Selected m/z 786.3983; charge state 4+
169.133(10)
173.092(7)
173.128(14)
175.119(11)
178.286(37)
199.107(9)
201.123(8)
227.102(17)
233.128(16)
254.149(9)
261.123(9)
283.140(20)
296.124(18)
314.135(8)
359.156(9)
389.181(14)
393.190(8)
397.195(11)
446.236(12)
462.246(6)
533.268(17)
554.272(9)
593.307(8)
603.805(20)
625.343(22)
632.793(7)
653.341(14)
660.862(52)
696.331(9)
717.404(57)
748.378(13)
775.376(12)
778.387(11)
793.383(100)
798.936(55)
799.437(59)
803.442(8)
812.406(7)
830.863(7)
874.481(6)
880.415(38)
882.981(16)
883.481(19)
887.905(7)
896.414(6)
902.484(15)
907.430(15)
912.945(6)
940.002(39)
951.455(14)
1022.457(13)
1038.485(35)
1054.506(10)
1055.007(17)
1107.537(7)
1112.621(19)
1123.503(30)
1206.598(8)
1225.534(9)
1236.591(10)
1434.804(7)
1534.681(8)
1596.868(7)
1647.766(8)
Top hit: RGGSFIGLNPIHALYPANPESASPYSPSSR [99%]
Modified residues: none
Elemental formula: C140H212N40O43
Calculated mass: 3141.5632 Da
Backbone bonds with an ion: 16 of 29
Source protein: 4-alpha-glucanotransferase (malQ, P15977)
Species: Escherichia coli
Measured neutral mass: 3141.564 Da
Annotated peaks: y1 175.119 | int PE-CO 199.107 | int PE 227.102 | int YP-CO 233.128 | int YP 261.123 | int PAN 283.140 | int PES-H2O 296.124 | int PES 314.135 | int SPSS 359.156 | y7 2+ 397.195 | y4 446.236 | int NPIH 462.246 | y5 533.268 | b12 2+ 625.343 | y12 2+ 632.793 | b13 2+ 660.862 | y6 696.331 | b14 2+ 717.404 | y7-H2O 775.376 | y7 793.383 | b15 2+ 798.936 | b15 2+ isotope 799.437 | y8 880.415 | b17 2+ 882.981 | b17 2+ isotope 883.481 | b9 902.484 | b18 2+ 940.002 | y9 951.455 | y10 1038.485 | b11 1112.621 | b15 1596.868

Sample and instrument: The sample derives from Escherichia coli. Conditions of this sample: run type: fraction series; strain: K12; material: affinity pull-down eluate from cell lysate; genotype: SPA-tagged yacL; treatment: anti-FLAG pull-down, bait YacL; extract: sulfo-SDA crosslinked tryptic peptides, peptide size exclusion fraction; fraction: SEC fraction 06. Digestion protease: trypsin. Run on Orbitrap Fusion Lumos.